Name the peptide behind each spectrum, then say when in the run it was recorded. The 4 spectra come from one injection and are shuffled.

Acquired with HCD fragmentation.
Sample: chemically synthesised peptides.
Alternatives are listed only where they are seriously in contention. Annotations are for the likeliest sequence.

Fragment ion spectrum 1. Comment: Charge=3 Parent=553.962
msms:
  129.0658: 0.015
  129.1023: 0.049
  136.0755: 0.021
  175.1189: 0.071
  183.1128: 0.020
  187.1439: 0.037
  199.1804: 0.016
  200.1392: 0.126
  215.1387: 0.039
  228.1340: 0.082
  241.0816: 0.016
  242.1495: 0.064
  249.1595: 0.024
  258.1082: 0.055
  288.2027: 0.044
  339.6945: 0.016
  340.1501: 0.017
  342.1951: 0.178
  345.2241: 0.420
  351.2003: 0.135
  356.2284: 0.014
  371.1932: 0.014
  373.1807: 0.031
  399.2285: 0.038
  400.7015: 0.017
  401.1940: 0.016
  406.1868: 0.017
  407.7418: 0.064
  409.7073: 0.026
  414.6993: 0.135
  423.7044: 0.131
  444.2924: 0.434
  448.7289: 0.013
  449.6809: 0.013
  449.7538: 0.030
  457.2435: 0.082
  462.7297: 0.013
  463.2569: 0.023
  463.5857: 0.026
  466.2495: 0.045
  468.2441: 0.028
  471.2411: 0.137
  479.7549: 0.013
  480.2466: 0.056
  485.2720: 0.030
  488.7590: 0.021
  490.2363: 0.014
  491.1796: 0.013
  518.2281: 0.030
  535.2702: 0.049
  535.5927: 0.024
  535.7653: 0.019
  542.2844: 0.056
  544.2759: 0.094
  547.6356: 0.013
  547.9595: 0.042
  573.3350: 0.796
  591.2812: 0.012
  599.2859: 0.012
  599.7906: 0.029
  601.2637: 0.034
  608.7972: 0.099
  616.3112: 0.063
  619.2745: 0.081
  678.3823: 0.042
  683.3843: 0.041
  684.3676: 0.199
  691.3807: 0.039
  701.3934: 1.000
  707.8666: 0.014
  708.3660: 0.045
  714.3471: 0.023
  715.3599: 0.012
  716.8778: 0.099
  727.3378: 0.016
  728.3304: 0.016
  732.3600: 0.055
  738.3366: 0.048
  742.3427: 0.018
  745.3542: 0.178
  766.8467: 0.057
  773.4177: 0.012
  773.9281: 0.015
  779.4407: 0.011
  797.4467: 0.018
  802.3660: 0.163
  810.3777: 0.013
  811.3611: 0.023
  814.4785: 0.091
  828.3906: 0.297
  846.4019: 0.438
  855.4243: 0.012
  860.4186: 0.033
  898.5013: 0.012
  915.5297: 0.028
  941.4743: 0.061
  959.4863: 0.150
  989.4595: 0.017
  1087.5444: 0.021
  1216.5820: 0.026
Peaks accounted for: 175.1189 (y1 +R), 288.2027 (y2 +L), 345.2241 (y3 +G), 444.2924 (y4 +V), 573.3350 (y5 +E), 701.3934 (y6 +Q), 351.2003 (y6^2), 814.4785 (y7 +L), 407.7418 (y7^2), 915.5297 (y8 +T), 716.8778 (y12^2), 773.4177 (y13^2 +L), 228.1340 (b2 +NL), 356.2284 (b3 +K), 485.2720 (b4 +E), 616.3112 (b5 +M), 745.3542 (b6 +E), 373.1807 (b6^2), 846.4019 (b7 +T), 423.7044 (b7^2), 959.4863 (b8 +L), 480.2466 (b8^2), 1087.5444 (b9 +Q), 544.2759 (b9^2), 1216.5820 (b10 +E), 608.7972 (b10^2), 683.3843 (y6-H2O), 684.3676 (y6-NH3), 342.1951 (y6-H2O^2), 797.4467 (y7-NH3), 399.2285 (y7-NH3^2), 898.5013 (y8-NH3), 449.7538 (y8-NH3^2), 707.8666 (y12-H2O^2), 708.3660 (y12-NH3^2), 468.2441 (b4-NH3), 599.2859 (b5-NH3), 727.3378 (b6-H2O), 728.3304 (b6-NH3), 828.3906 (b7-H2O), 414.6993 (b7-H2O^2), 941.4743 (b8-H2O), 471.2411 (b8-H2O^2), 535.2702 (b9-H2O^2), 535.7653 (b9-NH3^2), 599.7906 (b10-H2O^2), 200.1392 (a2), 547.9595 (prec-H2O^3), 187.1439 (internal TL-CO), 215.1387 (internal TL), 242.1495 (internal LQ), 258.1082 (internal QE), 371.1932 (internal LQE), 491.1796 (internal EMET), 518.2281 (internal KEME)
Best candidate: NLKEMETLQEVGLR
Conf.: 0.99
Competing matches: none
Elution time: 38.2 minutes

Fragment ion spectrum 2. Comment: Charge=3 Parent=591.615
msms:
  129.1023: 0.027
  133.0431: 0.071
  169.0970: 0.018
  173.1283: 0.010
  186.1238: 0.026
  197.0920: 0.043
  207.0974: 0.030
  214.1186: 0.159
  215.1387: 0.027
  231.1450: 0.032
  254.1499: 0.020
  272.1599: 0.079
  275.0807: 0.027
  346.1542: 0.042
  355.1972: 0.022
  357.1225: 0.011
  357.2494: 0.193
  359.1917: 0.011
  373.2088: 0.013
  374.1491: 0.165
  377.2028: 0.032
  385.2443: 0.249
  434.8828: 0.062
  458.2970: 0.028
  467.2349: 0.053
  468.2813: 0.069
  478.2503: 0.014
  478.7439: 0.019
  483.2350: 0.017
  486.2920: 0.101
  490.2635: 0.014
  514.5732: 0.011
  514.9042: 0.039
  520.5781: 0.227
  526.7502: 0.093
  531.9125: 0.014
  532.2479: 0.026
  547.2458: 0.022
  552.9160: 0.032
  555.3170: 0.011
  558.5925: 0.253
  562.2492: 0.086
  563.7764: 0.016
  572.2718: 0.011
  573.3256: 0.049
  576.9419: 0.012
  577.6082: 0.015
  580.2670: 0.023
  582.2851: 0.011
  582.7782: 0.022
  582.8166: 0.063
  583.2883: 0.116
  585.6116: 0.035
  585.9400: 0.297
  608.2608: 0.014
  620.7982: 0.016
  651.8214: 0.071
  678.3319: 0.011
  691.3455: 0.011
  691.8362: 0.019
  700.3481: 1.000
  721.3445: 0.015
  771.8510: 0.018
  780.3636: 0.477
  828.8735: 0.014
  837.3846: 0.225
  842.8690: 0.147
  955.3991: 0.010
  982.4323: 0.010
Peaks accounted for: 483.2350 (y7^2), 526.7502 (y8^2 +S), 583.2883 (y9^2 +L), 651.8214 (y10^2 +H), 700.3481 (y11^2 +P), 467.2349 (y11^3), 780.3636 (y12^2 +C[Carbamidomethyl]), 520.5781 (y12^3), 837.3846 (y13^2 +N), 558.5925 (y13^3), 214.1186 (b2 +VN), 374.1491 (b3 +C[Carbamidomethyl]), 608.2608 (b5 +PH), 721.3445 (b6 +L), 620.7982 (b10^2), 691.3455 (y11-H2O^2), 691.8362 (y11-NH3^2), 771.8510 (y12-NH3^2), 828.8735 (y13-NH3^2), 197.0920 (b2-NH3), 357.1225 (b3-NH3), 186.1238 (a2), 346.1542 (a3), 580.2670 (a5), 585.6116 (prec-H2O^3), 585.9400 (prec-NH3^3), 275.0807 (internal NC[Carbamidomethyl]), 133.0431 (imm. C(cam))
Best candidate: VNC[Carbamidomethyl]PHLSREFC[Carbamidomethyl]TPR
Conf.: 0.99
Competing matches: none
Elution time: 24.6 minutes

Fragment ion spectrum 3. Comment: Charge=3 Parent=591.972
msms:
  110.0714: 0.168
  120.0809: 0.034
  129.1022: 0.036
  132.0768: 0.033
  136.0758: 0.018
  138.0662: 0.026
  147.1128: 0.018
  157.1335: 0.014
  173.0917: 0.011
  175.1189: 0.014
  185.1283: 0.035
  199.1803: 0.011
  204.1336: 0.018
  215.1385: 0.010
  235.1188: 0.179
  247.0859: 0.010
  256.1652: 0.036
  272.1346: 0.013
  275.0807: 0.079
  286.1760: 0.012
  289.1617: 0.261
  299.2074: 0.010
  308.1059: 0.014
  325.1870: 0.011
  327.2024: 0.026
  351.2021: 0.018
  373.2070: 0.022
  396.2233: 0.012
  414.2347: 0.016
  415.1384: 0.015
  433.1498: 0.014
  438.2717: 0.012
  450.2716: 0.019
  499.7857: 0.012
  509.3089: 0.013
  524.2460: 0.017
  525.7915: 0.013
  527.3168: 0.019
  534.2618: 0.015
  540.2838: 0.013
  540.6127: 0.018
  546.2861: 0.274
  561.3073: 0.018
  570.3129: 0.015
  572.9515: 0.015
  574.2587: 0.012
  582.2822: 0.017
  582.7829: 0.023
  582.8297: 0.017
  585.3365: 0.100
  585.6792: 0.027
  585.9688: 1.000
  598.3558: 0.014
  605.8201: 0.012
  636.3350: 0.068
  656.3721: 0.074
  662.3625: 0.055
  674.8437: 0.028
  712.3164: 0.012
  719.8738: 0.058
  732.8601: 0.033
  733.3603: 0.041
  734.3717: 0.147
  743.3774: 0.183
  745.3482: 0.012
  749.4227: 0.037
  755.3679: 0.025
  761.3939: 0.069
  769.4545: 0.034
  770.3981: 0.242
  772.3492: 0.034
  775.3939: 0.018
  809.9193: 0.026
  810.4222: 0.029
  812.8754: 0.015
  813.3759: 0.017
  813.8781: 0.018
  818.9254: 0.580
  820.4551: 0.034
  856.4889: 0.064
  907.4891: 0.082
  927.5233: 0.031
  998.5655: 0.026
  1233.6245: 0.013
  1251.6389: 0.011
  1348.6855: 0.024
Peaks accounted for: 175.1189 (y1 +R), 289.1617 (y2 +N), 605.8201 (y9^2), 662.3625 (y10^2 +I), 719.8738 (y11^2 +D), 770.3981 (y12^2 +T), 818.9254 (y13^2 +P), 546.2861 (y13^3), 235.1188 (b2 +HP), 743.3774 (b12^2), 272.1346 (y2-NH3), 761.3939 (y12-H2O^2), 809.9193 (y13-H2O^2), 734.3717 (b12-H2O^2), 585.9688 (prec-H2O^3), 110.0714 (imm. H), 120.0809 (imm. F), 136.0758 (imm. Y), 810.4222 (y13-H2O^2+i)
Best candidate: HPTDIIRFNYLDNR
Conf.: 0.99
Competing matches: none
Elution time: 37.3 minutes

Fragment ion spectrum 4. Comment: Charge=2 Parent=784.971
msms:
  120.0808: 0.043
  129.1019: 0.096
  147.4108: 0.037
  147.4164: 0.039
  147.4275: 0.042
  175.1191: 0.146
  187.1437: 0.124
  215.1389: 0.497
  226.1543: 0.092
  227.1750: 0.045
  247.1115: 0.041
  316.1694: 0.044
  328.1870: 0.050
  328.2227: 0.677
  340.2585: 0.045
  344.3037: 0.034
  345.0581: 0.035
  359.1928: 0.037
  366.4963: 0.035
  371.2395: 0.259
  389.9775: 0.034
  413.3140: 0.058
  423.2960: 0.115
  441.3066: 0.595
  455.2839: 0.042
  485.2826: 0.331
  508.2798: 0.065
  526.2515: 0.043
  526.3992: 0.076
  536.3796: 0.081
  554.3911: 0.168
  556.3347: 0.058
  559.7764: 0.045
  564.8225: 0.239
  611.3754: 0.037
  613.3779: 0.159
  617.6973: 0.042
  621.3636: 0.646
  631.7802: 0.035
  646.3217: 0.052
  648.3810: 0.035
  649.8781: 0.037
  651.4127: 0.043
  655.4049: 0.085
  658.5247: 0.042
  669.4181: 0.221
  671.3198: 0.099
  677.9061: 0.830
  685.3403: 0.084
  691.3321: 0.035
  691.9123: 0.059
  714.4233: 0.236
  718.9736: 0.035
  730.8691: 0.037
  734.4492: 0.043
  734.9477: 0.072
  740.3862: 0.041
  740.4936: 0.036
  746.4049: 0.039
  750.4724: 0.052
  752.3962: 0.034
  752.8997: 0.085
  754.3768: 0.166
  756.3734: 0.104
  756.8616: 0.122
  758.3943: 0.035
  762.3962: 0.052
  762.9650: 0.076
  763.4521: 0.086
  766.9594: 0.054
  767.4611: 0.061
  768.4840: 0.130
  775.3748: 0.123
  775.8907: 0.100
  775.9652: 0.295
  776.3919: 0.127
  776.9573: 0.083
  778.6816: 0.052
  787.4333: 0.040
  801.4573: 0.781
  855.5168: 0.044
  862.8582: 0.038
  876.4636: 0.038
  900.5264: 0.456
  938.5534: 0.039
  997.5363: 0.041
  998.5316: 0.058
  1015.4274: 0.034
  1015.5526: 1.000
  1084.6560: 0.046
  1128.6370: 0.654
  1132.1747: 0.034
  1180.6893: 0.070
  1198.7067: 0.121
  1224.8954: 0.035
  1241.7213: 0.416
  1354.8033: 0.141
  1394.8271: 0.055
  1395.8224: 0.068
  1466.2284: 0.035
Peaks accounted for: 175.1191 (y1 +R), 371.2395 (y3 +PV), 485.2826 (y4 +N), 613.3779 (y5 +K), 714.4233 (y6 +T), 801.4573 (y7 +S), 900.5264 (y8 +V), 1015.5526 (y9 +D), 508.2798 (y9^2), 1128.6370 (y10 +L), 564.8225 (y10^2), 1241.7213 (y11 +L), 621.3636 (y11^2), 1354.8033 (y12 +I), 677.9061 (y12^2), 734.4492 (y13^2 +L), 215.1389 (b2 +TL), 328.2227 (b3 +I), 441.3066 (b4 +L), 554.3911 (b5 +L), 669.4181 (b6 +D), 768.4840 (b7 +V), 855.5168 (b8 +S), 1084.6560 (b10 +TK), 1198.7067 (b11 +N), 648.3810 (b12^2 +P), 1394.8271 (b13 +V), 997.5363 (y9-H2O), 998.5316 (y9-NH3), 423.2960 (b4-H2O), 536.3796 (b5-H2O), 651.4127 (b6-H2O), 750.4724 (b7-H2O), 938.5534 (b9-H2O), 1180.6893 (b11-H2O), 187.1437 (a2), 413.3140 (a4), 526.3992 (a5), 740.4936 (a7), 775.9652 (prec-H2O^2), 227.1750 (internal LI), 328.1870 (internal LDV), 340.2585 (internal LIL), 455.2839 (internal ILLD), 734.9477 (y13^2+i), 1395.8224 (b13+i)
Best candidate: TLILLDVSTKNPVR
Conf.: 0.99
Competing matches: none
Elution time: 43.1 minutes